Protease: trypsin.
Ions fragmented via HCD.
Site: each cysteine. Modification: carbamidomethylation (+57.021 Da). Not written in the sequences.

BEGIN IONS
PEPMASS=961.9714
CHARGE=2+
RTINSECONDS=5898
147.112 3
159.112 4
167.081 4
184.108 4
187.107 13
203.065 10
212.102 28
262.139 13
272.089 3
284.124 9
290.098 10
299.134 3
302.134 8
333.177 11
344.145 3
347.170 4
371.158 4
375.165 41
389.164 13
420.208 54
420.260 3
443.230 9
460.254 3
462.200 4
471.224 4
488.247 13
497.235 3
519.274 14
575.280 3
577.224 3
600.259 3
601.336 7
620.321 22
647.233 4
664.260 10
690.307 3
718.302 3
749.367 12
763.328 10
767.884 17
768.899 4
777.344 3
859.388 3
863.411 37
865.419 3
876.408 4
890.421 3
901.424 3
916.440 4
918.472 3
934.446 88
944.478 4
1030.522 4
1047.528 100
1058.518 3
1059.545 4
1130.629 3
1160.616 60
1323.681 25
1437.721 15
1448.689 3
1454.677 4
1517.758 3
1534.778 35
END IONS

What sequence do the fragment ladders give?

The precursor appears at m/z 961.9714 with charge 2+; its neutral mass is 1921.928 Da.

We read the y series from the C-terminus, starting from water plus a proton (19.018):
y1 147.112: +128.094 = K
y2 262.139: +115.027 = D
y3 333.177: +71.038 = A
y4 420.208: +87.031 = S
y5 519.274: +99.066 = V
y6 620.321: +101.047 = T
y7 749.367: +129.046 = E
y8 863.411: +114.044 = N
y9 934.446: +71.035 = A
y10 1047.528: +113.082 = L/I
y11 1160.616: +113.088 = L/I
y12 1323.681: +163.065 = Y
y13 1437.721: +114.040 = N
y14 1534.778: +97.057 = P
From the last y ion up to MH+: 388.16 = an unread stretch

Reading from the N-terminal end, the b series starts at a proton (1.007):
b2 187.107: +186.100 = a gap that could be S + V
b3 302.134: +115.027 = D
b4 389.164: +87.030 = S
b6 600.259: +211.095 = a gap that could be N + P
b7 763.328: +163.069 = Y
b8 876.408: +113.080 = L/I

Sequence with mass gaps: [186.100 Da]DSPNYLLANETVSADK. Any L could be I.

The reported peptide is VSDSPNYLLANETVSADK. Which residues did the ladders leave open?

186.100 Da is VS, whose residues add up to 186.100.
The whole peptide comes to 1921.927 Da, against 1921.928 measured.

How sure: high, 99%
Marked peaks:
| m/z | ion |
|---|---|
| 1047.528 | y(10) |
| 934.446 | y(9) |
| 1160.616 | y(11) |
| 420.208 | y(4) |
| 375.165 | PNY internal |
| 863.411 | y(8) |
| 1534.778 | y(14) |
| 212.102 | PN internal |
| 1323.681 | y(12) |
| 620.321 | y(6) |
| 767.884 | y(14)²⁺ |
| 1437.721 | y(13) |
| 519.274 | y(5) |
| 262.139 | y(2) |
| 389.164 | b(4) |
| 488.247 | PNYL internal |
| 187.107 | b(2) |
| 749.367 | y(7) |
| 333.177 | y(3) |
| 290.098 | SDS internal |
| 203.065 | SD internal |
| 763.328 | b(7) |
| 284.124 | b(3)-H2O |
| 302.134 | b(3) |
| 601.336 | PNYLL internal |
| 462.200 | SPNY internal |
| 916.440 | y(9)-H2O |
| 184.108 | PN-CO internal |
| 159.112 | a(2) |
| 876.408 | b(8) |
| 371.158 | b(4)-H2O |
| 1517.758 | y(14)-NH3 |
| 147.112 | y(1) |
| 299.134 | SPN internal |
| 859.388 | b(8)-NH3 |
| 272.089 | SDS-H2O internal |
| 600.259 | b(6) |